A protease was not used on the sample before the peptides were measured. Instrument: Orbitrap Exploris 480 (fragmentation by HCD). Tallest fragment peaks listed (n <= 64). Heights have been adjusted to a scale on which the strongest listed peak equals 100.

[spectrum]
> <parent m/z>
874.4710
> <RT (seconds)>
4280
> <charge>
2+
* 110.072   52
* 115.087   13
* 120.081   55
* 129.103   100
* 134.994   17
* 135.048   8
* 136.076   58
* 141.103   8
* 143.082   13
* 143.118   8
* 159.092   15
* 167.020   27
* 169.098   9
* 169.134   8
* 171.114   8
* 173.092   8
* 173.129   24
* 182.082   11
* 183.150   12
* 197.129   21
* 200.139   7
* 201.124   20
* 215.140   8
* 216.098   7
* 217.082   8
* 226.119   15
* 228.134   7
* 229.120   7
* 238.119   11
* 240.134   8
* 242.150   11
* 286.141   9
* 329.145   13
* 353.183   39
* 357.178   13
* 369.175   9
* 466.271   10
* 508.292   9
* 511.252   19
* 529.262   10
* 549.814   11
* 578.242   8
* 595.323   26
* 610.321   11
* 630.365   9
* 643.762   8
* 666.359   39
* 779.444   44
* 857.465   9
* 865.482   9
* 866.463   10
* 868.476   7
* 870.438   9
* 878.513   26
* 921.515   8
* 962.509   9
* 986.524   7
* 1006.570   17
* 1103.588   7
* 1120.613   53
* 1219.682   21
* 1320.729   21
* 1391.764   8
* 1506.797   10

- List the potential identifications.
  AAVDATVNQVLASRYGI, secure

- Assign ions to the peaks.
  508.292,y4
595.323,y5
666.359,y6
779.444,y7
878.513,y8
1006.570,y9
1120.613,y10
1219.682,y11
1320.729,y12
1391.764,y13
1506.797,y14
143.082,b2
242.150,b3
357.178,b4
529.262,b6
870.438,b9
171.114,y2-H2O
1103.588,y10-NH3
511.252,b6-H2O
610.321,b7-H2O
115.087,a2
173.092,int AT
173.129,int TV-CO
200.139,int QV-CO
201.124,int TV
228.134,int QV
286.141,int AVD
136.076,imm Y

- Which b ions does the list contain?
  b2, b3, b4, b6 and b9.

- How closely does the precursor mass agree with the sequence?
  Against the calculated m/z of 874.4705, the error is +0.6 ppm.

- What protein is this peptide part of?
  Protein disulfide-isomerase A6 (PDIA6, Q15084, Homo sapiens), residues 218 to 234.

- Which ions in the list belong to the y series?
  y4, y5, y6, y7, y8, y9, y10, y11, y12, y13 and y14.